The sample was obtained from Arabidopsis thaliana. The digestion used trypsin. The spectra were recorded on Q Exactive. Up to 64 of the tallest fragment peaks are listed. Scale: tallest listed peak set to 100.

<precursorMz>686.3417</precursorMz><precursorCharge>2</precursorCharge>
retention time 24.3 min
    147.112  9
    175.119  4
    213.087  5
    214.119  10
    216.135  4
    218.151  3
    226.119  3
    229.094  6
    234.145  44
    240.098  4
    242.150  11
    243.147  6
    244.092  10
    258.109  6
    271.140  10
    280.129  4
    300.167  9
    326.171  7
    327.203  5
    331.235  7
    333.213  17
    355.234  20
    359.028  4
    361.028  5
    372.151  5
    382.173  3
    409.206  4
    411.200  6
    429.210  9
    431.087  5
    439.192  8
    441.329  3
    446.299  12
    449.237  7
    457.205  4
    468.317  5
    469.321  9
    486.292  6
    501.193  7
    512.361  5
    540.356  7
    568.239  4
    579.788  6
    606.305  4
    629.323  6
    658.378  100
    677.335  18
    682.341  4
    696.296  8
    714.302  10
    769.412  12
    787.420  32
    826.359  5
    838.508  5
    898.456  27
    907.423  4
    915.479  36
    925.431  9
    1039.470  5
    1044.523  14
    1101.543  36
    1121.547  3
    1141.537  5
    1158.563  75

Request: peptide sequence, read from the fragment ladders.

At charge 2+, a precursor m/z of 686.3417 gives a neutral mass of 1370.669 Da.

In the y series, reading runs from the C-terminus and begins at water plus a proton (19.018):
y1 147.112: +128.094 = K
y2 234.145: +87.033 = S
y3 333.213: +99.068 = V
y4 446.299: +113.086 = L/I
y6 658.378: +212.079 = a gap consistent with D + P
y7 787.420: +129.042 = E
y8 915.479: +128.059 = Q
y9 1044.523: +129.044 = E
y10 1101.543: +57.020 = G
y11 1158.563: +57.020 = G
Delta (MH+ - last y): 213.11 = a gap consistent with G + R, or N + V

b ladder as read from the N-terminus, with a proton (1.007) as the base:
b? 214.119: +213.112 = a gap consistent with G + R, or N + V
b? 271.140: +57.021 = G
b? 457.205: +186.065 = a gap consistent with W, or A + D, or E + G
b? 714.302: +257.097 = a gap consistent with A + W, or E + Q
b? 1039.470: +325.168 = a stretch of undetermined residues
Subtracting water and the last b ion from MH+: 314.20 = a stretch of undetermined residues

Result: {213.112}GGEQE{212.079}LVSK, incomplete where a mass is shown. L is written for L/I.

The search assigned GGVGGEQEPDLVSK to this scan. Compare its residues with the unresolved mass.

- GGV: calculated 213.111, observed 213.112
- PD: calculated 212.080, observed 212.079
Its calculated mass is 1370.668 Da, and the precursor gives 1370.669.

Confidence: 0.99
Annotation: y1+ at 147.112, int(PD) at 213.087, b3+ at 214.119, y2-H2O+ at 216.135, y2+ at 234.145, int(EQ-H2O) at 240.098, a4+ at 243.147, int(GGE) at 244.092, int(EQ) at 258.109, b4+ at 271.140, int(PDL) at 326.171, y3+ at 333.213, int(GGEQ) at 372.151, a6+ at 429.210, b6-H2O+ at 439.192, y4+ at 446.299, y8-H2O++ at 449.237, b6+ at 457.205, b7-NH3+ at 568.239, y11++ at 579.788, y12++ at 629.323, y6+ at 658.378, precursor-H2O++ at 677.335, b8-H2O+ at 696.296, b8+ at 714.302, y7-H2O+ at 769.412, y7+ at 787.420, y8-NH3+ at 898.456, y8+ at 915.479, b11+ at 1039.470, y9+ at 1044.523, y10+ at 1101.543, y11-NH3+ at 1141.537, y11+ at 1158.563